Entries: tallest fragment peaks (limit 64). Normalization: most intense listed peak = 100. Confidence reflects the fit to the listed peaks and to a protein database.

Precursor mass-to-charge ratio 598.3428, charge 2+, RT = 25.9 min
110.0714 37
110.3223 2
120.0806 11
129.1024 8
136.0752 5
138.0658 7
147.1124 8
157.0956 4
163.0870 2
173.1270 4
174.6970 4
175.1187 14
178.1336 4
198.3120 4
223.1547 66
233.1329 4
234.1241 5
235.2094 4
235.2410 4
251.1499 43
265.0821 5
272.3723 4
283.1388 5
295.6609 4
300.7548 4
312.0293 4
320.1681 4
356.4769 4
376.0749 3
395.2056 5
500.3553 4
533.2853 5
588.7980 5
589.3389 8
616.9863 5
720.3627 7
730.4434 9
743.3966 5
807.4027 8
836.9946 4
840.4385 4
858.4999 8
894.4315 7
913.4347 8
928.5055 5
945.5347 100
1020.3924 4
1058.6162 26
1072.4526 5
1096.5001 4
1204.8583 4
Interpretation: HISQTEVIIR, 0.99
Mods: none
Monoisotopic mass: 1194.6721 Da
Share of listed intensity explained: 62%
Precursor neutral mass: 1194.671 Da
Residues whose order the peaks leave open: T5-E6, V7-I9
Fragment assignments: 175.1187 -> y1 +R, 500.3553 -> y4 +VII, 730.4434 -> y6 +TE, 858.4999 -> y7 +Q, 945.5347 -> y8 +S, 1058.6162 -> y9 +I, 251.1499 -> b2 +HI, 928.5055 -> y8-NH3, 320.1681 -> b3-H2O, 223.1547 -> a2, 589.3389 -> precursor-H2O^2+, 110.0714 -> Imm-H

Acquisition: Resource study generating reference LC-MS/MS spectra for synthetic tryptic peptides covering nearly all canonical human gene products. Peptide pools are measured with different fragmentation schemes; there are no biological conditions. Sample conditions: run type: standard. The fragments were produced by HCD. Material: synthetic peptides.